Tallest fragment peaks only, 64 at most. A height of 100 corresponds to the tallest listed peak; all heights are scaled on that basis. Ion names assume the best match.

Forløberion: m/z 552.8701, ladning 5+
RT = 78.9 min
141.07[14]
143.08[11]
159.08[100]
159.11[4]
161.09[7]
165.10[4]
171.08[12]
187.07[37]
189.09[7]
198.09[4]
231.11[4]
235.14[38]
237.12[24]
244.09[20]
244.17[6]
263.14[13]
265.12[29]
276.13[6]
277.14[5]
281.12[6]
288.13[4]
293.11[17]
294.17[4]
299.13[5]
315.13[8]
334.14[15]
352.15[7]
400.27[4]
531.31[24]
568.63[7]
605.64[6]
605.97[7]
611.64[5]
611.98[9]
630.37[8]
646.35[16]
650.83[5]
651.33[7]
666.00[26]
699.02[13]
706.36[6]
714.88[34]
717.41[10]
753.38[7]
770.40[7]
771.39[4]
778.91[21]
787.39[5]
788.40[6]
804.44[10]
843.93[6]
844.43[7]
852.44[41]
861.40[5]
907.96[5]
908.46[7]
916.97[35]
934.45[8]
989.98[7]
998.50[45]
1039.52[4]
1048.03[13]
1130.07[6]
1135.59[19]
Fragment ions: a2 159.08, y16++ 998.50, y14++ 852.44, int YV-CO 235.14, b2 187.07, y15++ 916.97, y12++ 714.88, int TY 265.12, y16+++ 666.00, int TY-CO 237.12, y4 531.31, y13++ 778.91, b3 244.09, y10 1135.59, int YE 293.11, y11++ 646.35, int STY-H2O 334.14, y17+++ 699.02, y17++ 1048.03, int YV 263.14, int ST-H2O 171.08, y6 717.41, y7 804.44, y15+++ 13C 611.98, b4 315.13, y5 630.37, y14-NH3++ 13C 844.43, y18+++ 753.38, y14+++ 568.63, int STY 352.15, int ST-CO 161.09, int ST 189.09, y13-NH3++ 770.40, y16-NH3++ 989.98, y15-H2O++ 13C 908.46, y12-NH3++ 706.36, y14-NH3++ 843.93, int FQ 276.13, y2 244.17, y15+++ 611.64, y15-H2O++ 907.96, y17-NH3++ 1039.52, int HR 294.17, y3 400.27
Suggested sequence: DAGASTYVYEFQHRPSFSSVMRPK
Match confidence: 99%
Modifications: none; Chemical formula: C123H182N34O37S; Calculated mass: 2759.3126 Da; Error: +0.6 ppm; Bonds covered: 18 of 23; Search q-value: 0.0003; Protein: Carboxylic ester hydrolase (LOC100050685, A0A9L0SFT5); Residues: 425-448; Neutral mass: 2759.314 Da

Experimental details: Species of origin: Equus caballus. Proteins were cut into peptides with trypsin. Fragment ions were generated by HCD.